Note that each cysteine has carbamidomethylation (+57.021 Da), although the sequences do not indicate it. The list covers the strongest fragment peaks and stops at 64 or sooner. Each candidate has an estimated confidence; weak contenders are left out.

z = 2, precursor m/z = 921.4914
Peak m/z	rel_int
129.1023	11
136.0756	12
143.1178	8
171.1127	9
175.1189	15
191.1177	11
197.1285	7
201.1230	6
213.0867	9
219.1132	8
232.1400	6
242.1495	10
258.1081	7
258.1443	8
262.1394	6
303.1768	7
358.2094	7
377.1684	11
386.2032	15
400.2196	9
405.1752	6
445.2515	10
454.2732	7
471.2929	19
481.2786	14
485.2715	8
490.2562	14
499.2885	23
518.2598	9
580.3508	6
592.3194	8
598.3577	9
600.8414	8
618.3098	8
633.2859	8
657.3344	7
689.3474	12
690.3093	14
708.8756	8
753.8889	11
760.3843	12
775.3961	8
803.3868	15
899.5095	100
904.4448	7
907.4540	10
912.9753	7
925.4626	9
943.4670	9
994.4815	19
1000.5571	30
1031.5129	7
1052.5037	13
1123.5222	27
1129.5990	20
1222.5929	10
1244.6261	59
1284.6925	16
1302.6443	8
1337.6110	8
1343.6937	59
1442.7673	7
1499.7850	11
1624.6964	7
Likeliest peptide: LGATGVVDETPPLFAAAGR [99%]
Precursor error: -0.0 ppm | Measured neutral mass: 1840.968 Da | Order not shown by the fragments: L1-G2, P11-L13
Fragment annotation: 143.1178 is a2, 171.1127 is b2, 175.1189 is y1, 232.1400 is y2, 242.1495 is b3, 258.1443 is internal-TGV, 303.1768 is y3, 358.2094 is internal-PLF, 400.2196 is b5, 445.2515 is y5, 471.2929 is a6, 481.2786 is b6-H2O, 499.2885 is b6, 580.3508 is b7-H2O, 592.3194 is y6, 598.3577 is b7, 899.5095 is y9, 912.9753 is p-NH3^2, 925.4626 is b10-H2O, 943.4670 is b10, 1000.5571 is y10, 1129.5990 is y11, 1244.6261 is y12, 1343.6937 is y13, 1442.7673 is y14, 1499.7850 is y15
Probable co-eluting peptide: FADGDDVESFAAQIDDK, charge 2, m/z 921.90; its peaks: 219.1132 is b2, 262.1394 is y2, 377.1684 is y3, 618.3098 is y5, 689.3474 is y6, 760.3843 is y7, 907.4540 is y8, 994.4815 is y9, 1123.5222 is y10, 1222.5929 is y11, 1624.6964 is y15

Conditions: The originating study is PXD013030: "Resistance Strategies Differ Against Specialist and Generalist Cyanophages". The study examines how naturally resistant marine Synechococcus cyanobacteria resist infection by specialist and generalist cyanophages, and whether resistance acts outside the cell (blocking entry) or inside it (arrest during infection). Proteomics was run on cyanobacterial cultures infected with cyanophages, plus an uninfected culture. Sample details: organism: Synechococcus; treatment: cyanophage infection. Digestion of the proteins employed trypsin. Instrument: Q Exactive; fragmentation: HCD.